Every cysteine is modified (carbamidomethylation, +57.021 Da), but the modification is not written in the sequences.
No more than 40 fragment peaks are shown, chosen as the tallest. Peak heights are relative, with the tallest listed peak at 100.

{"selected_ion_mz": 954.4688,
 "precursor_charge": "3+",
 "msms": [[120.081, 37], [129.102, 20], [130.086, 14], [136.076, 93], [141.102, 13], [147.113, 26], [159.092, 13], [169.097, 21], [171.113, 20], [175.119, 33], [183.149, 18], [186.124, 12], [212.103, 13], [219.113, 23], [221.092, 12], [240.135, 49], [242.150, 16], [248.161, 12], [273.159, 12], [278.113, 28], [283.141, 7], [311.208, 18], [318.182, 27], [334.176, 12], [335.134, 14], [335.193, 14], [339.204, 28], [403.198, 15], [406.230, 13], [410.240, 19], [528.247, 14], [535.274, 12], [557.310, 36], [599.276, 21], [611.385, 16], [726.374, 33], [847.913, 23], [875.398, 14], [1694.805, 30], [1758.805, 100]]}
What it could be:
- IGYNPAAVAFVPISGWHGDNM[+15.9949]LEASTK, 0.90
PTMs: oxidation on M21; Calculated monoisotopic mass: 2860.3854 Da; Precursor error: -0.3 ppm; Explained intensity: 76%; Observed mass: 2860.385 Da
Explained peaks:
mz,ion
1758.805,y16
136.076,Y immonium
240.135,int PAA
120.081,F immonium
557.310,int PAAVAF
1694.805,y16-CH4SO
339.204,int PAAV
278.113,int YN
318.182,int VAF
147.113,y1
219.113,int AF
169.097,int PA
129.102,y1-H2O
171.113,b2
410.240,int PAAVA
242.150,int AAV
335.134,int GYN
528.247,b5-NH3
130.086,y1-NH3
335.193,y3
212.103,int NP
141.102,int PA-CO
406.230,y4
535.274,y5
221.092,int GY
248.161,y2
334.176,b3
283.141,int NPA

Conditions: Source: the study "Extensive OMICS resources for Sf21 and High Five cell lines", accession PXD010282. Organisms in this study: Spodoptera frugiperda and Trichoplusia ni. The protease used was trypsin. Note that fragments of known charge are reported as if singly charged.